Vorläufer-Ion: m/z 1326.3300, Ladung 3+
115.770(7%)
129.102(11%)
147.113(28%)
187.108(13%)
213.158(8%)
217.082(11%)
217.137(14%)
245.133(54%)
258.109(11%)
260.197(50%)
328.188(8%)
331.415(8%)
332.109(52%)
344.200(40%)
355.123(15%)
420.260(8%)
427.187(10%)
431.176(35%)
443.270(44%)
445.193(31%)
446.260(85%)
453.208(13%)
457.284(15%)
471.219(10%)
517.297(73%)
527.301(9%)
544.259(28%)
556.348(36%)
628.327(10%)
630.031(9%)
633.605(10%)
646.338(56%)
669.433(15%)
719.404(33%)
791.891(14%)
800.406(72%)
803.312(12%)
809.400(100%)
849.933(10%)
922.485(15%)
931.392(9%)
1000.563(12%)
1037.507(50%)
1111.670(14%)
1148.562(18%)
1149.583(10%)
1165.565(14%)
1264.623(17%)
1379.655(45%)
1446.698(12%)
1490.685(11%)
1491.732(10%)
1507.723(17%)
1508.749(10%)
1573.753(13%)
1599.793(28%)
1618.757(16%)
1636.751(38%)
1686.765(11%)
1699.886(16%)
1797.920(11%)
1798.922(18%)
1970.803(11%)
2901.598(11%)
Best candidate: MLVVLLQGTREEDDVVSEDLVQQDVQDLYEAGELK isolated at M+1 (confidence 0.85); or MLVVLLQGTREEDDVVSEDLVQ[Deamidated]QDVQDLYEAGELK (confidence 0.05)
The 1 Da shift has two readings: isotope or deamidation.
PTMs: none
Molecular formula: C171H279N43O63S
Calculated monoisotopic mass: 3974.9671 Da
Matched intensity: 77%
Cleavages seen: 21 of 34
Neutral mass: 3975.968 Da (M+1 peak)
Fragment assignments for the leading candidate: 147.113: y1 | 260.197: y2 | 446.260: y4 | 517.297: y5 | 646.338: y6 | 809.400: y7 | 922.485: y8 | 1037.507: y9 | 1165.565: y10 | 1264.623: y11 | 1379.655: y12 | 1507.723: y13 | 245.133: b2 | 344.200: b3 | 443.270: b4 | 556.348: b5 | 669.433: b6 | 1111.670: b10 | 1599.793: b14 | 800.406: b14^2 | 849.933: b15^2 | 1797.920: b16 | 129.102: y1-H2O | 628.327: y6-H2O | 1148.562: y10-NH3 | 1490.685: y13-NH3 | 1618.757: y14-NH3 | 791.891: b14-NH3^2 | 217.137: a2 | 187.108: internal VS | 213.158: internal LV | 217.082: internal SE | 258.109: internal EAG | 328.188: internal DLV | 332.109: internal SED | 431.176: internal VSED | 445.193: internal SEDL | 471.219: internal VQQD | 1798.922: b16 iso1

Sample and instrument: Sample: Homo sapiens. Experimental condition: material: peripheral blood mononuclear cells; treatment: inflammatory stimulation plus dexamethasone; extract: cytoplasmic proteins. The proteins had been digested by trypsin. Fragmentation = HCD.